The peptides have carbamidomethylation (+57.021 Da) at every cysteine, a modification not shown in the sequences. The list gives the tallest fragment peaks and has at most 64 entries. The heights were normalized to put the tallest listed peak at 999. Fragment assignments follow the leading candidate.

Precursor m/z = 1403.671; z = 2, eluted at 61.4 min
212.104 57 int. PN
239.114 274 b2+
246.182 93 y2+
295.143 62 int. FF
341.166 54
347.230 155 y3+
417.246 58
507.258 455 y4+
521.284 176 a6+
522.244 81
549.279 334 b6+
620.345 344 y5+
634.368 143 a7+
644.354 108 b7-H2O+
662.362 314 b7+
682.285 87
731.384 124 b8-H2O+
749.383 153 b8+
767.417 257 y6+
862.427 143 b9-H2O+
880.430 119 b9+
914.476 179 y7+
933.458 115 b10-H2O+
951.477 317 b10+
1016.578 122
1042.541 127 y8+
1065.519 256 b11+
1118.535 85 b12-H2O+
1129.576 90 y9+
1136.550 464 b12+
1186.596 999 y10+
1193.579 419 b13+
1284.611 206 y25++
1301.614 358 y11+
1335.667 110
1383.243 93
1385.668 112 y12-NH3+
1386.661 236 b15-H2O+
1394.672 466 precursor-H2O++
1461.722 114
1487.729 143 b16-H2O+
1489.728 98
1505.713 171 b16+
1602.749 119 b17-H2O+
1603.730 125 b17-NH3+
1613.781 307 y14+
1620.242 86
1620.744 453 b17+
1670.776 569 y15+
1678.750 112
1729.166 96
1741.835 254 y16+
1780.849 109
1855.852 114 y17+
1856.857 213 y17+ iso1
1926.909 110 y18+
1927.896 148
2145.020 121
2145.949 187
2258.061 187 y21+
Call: HTGPGVLSMANAGPNTN[+0.9840]GSQFFLCTVK (prob. 99%)
Formula: C121H188N34O39S2
Theoretical neutral mass: 2805.3214 Da

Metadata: Protease used: trypsin. Peptides were fragmented with HCD.